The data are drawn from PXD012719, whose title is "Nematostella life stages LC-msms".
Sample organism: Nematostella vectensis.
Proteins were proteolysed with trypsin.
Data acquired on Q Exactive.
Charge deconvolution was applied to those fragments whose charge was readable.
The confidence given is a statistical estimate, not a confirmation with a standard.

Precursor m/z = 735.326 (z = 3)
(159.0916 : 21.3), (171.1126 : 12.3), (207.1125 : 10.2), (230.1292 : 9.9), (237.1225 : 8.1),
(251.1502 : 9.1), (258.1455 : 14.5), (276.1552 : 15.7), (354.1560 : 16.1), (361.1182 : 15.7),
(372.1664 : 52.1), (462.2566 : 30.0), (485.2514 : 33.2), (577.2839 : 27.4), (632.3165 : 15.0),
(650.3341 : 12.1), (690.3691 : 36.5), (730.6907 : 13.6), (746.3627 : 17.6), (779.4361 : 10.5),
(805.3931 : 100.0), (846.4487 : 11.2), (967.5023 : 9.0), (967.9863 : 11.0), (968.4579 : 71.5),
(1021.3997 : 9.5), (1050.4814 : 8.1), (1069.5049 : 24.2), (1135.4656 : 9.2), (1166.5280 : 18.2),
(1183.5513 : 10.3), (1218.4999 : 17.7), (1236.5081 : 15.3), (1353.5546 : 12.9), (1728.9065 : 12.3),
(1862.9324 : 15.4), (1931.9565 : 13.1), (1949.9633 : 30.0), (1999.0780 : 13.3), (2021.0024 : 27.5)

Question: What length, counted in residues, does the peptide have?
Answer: 18 amino acid residues.

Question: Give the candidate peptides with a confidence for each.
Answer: SFHLFNC[Carbamidomethyl]DNTYDLDSVEK (confidence 99%)

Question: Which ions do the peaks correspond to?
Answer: 276.1552: y2+ | 462.2566: y4+ | 577.2839: y5+ | 690.3691: y6+ | 805.3931: y7+ | 968.4579: y8+ | 1069.5049: y9+ | 1183.5513: y10+ | 372.1664: b3+ | 485.2514: b4+ | 632.3165: b5+ | 746.3627: b6+ | 1135.4656: b9+ | 1236.5081: b10+ | 258.1455: y2-H2O+ | 1166.5280: y10-NH3+ | 354.1560: b3-H2O+ | 1218.4999: b10-H2O+ | 207.1125: a2+ | 251.1502: internal HL